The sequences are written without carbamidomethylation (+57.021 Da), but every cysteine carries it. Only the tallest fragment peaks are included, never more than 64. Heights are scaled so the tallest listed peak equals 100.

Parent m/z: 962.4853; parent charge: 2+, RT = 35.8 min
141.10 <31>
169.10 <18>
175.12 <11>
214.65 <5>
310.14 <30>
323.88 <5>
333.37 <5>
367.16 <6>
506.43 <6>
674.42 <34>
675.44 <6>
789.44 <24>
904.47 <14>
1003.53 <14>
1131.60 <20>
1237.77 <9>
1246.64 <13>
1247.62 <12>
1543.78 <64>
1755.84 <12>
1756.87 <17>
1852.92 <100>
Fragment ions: 141.10 is a2; 169.10 is b2; 175.12 is y1; 310.14 is int PPD; 674.42 is y6; 789.44 is y7; 904.47 is y8; 1003.53 is y9; 1131.60 is y10; 1246.64 is y11; 1543.78 is y14; 1852.92 is y17
Call: APPDPTVDQVDDTSIVVR [very high]
Formula: C82H134N22O31; Mass error: -1.3 ppm; Backbone bonds with an ion: 10 of 17; Source protein: Fibronectin (Fn1, P11276); Residues: 812-829; Taxon: Mus musculus; Precursor neutral mass: 1922.956 Da; Peptide ends: one end was not made by the enzyme

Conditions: Source organism: Mus musculus. The sample: strain: C57BL/6; material: knee joint cartilage; health: osteoarthritis (anterior cruciate ligament transection). The digesting enzyme was trypsin. Run on Q Exactive HF.